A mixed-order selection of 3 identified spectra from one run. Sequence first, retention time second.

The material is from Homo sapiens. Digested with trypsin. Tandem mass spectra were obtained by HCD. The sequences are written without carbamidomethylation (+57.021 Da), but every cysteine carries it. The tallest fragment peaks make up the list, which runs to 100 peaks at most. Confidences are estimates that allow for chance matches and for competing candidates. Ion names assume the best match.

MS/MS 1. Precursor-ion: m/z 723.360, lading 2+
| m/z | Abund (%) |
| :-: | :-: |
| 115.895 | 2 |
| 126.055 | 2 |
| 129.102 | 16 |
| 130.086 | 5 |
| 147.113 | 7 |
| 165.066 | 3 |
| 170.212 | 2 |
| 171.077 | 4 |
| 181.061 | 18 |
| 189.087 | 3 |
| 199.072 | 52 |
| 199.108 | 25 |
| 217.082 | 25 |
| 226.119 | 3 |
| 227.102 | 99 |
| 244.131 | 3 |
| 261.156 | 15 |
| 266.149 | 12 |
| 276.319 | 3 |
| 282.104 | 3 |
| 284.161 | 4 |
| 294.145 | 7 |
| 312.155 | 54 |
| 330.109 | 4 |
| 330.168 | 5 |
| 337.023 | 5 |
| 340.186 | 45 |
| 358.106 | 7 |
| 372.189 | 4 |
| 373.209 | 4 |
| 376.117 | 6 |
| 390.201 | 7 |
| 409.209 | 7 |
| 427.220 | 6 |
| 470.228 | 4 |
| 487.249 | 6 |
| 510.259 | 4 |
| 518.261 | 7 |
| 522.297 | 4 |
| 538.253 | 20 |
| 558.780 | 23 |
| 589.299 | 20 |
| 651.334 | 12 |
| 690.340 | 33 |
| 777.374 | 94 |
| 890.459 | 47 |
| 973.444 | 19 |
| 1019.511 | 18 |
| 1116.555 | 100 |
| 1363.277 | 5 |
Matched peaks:
y1 +K: 147.11
y2 +N: 261.16
y3 +Q(deam): 390.20
y4 +Q: 518.26
y5 +A: 589.30
y6 +T: 690.34
y7 +S: 777.37
y8 +L: 890.46
y9 +E: 1019.51
y9^2+: 510.26
y10 +P: 1116.56
y10^2+: 558.78
b2 +ES: 217.08
b3 +L: 330.17
b4 +P: 427.22
y1-H2O: 129.10
y1-NH3: 130.09
y2-NH3: 244.13
y3-H2O: 372.19
b2-H2O: 199.07
b3-H2O: 312.16
b4-H2O: 409.21
b5-H2O: 538.25
b6-H2O: 651.33
a2: 189.09
internal PE-CO: 199.11
internal PE: 227.10
internal LPE: 340.19
internal LSTA: 373.21
Match: ESLPELSTAQQ(deam)NK
Conf.: very likely, 95%
Close rivals: none
RT (min): 33.2

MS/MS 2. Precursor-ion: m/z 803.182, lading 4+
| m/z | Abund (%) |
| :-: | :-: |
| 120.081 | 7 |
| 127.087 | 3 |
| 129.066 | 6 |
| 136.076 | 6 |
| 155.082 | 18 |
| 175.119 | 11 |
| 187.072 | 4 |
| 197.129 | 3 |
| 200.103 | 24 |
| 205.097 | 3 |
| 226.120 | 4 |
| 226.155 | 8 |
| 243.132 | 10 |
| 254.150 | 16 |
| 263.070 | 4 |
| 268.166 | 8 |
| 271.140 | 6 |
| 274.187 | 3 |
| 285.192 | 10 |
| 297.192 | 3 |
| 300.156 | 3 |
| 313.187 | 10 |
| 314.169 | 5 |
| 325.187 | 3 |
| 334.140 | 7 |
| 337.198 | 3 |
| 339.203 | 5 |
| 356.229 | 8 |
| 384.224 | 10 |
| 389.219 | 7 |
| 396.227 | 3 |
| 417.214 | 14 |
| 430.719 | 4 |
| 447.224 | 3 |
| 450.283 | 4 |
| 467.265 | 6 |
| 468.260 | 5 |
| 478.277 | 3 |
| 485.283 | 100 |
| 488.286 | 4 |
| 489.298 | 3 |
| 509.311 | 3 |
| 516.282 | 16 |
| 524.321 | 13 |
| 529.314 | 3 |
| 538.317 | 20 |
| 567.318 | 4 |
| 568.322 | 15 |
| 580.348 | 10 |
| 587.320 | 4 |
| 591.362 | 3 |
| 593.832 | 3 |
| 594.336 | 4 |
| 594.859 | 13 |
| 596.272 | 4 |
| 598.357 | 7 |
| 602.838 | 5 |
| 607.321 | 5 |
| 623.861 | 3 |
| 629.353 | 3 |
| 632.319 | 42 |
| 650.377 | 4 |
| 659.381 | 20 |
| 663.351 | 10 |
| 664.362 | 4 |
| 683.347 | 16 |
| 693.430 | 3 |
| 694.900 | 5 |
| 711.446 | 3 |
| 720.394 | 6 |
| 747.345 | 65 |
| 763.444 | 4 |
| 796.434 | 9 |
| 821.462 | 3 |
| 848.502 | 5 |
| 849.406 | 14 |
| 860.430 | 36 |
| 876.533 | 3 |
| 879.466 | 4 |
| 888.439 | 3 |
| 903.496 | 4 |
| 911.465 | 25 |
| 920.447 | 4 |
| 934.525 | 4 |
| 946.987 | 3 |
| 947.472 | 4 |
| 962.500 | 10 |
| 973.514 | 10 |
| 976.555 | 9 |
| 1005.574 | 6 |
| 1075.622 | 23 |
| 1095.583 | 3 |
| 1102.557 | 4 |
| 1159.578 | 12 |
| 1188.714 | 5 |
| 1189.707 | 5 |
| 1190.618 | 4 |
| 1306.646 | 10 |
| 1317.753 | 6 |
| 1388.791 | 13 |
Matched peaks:
y1 +R: 175.12
y2 +V: 274.19
y4 +PN: 485.28
y5 +M(ox): 632.32
y6 +D: 747.35
y7 +L: 860.43
y7^2+: 430.72
y8 +L: 973.51
y9 +E: 1102.56
y10 +G: 1159.58
y11 +F: 1306.65
y16^2+: 911.47
y17^2+ +A: 946.99
b2 +GA: 129.07
b3 +A: 200.10
b4 +L: 313.19
b5 +A: 384.22
b7 +TL: 598.36
b8 +I: 711.45
b9 +H: 848.50
b10 +Q: 976.56
b11 +V: 1075.62
b11^2+: 538.32
b12 +L: 1188.71
b12^2+: 594.86
b13 +E: 1317.75
b13^2+: 659.38
b14 +A: 1388.79
b14^2+: 694.90
y4-NH3: 468.26
y5-CH4SO: 568.32
y6-CH4SO: 683.35
y7-CH4SO: 796.43
y10-CH4SO: 1095.58
y16-CH4SO^2+: 879.47
b6-H2O: 467.27
b7-H2O: 580.35
b8-H2O: 693.43
b11-H2O^2+: 529.31
b13-H2O^2+: 650.38
a4: 285.19
a5: 356.23
internal PG-CO: 127.09
internal PG: 155.08
internal GE: 187.07
internal FG: 205.10
internal APG: 226.12
internal LE: 243.13
internal PGV: 254.15
internal DM(ox): 263.07
internal GEL: 300.16
internal LEA: 314.17
internal APGV: 325.19
internal FGE: 334.14
internal PGVY: 417.21
internal FGEL: 447.22
internal IHQV: 478.28
internal PGVYV: 516.28
internal PGVYVF: 663.35
F immonium: 120.08
Y immonium: 136.08
b12 13C: 1189.71
Match: GAALATLIHQVLEAPGVYVFGELLDM(ox)PNVR
Conf.: near certain, 99%
Close rivals: none
RT (min): 61.5

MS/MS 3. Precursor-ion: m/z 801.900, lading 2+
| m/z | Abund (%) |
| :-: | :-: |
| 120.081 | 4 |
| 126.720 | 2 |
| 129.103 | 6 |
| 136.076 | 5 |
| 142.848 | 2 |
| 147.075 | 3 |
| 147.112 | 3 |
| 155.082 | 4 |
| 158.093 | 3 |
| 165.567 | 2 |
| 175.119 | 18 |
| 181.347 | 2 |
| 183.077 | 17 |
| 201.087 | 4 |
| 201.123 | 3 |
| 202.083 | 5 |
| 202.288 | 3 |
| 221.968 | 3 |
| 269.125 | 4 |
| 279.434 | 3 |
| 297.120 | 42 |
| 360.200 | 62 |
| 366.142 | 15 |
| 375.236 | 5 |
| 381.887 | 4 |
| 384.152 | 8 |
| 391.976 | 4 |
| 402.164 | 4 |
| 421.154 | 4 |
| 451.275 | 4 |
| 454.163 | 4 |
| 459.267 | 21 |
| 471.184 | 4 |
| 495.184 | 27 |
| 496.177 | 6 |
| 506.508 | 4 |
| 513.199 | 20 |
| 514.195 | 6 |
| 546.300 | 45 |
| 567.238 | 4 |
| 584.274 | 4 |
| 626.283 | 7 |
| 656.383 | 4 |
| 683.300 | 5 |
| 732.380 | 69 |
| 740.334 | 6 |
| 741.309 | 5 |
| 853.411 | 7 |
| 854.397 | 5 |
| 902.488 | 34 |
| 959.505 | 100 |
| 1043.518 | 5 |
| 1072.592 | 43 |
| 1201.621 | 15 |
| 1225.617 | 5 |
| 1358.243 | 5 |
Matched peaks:
y1 +R: 175.12
y3 +GQ: 360.20
y4 +V: 459.27
y5 +S: 546.30
y6 +W: 732.38
y8 +GI: 902.49
y9 +G: 959.51
y10 +L: 1072.59
b2 +(ac)-SA: 201.09
b4 +NS: 402.16
y1-NH3: 158.09
b2-H2O: 183.08
b3-H2O: 297.12
b4-H2O: 384.15
b5-H2O: 513.20
b6-H2O: 626.28
b7-H2O: 683.30
b8-NH3: 741.31
b9-H2O: 853.41
b9-NH3: 854.40
internal NS: 202.08
Match: (ac)-SANSELGGIWSVGQR
Conf.: near certain, 99%
Close rivals: none
RT (min): 44.9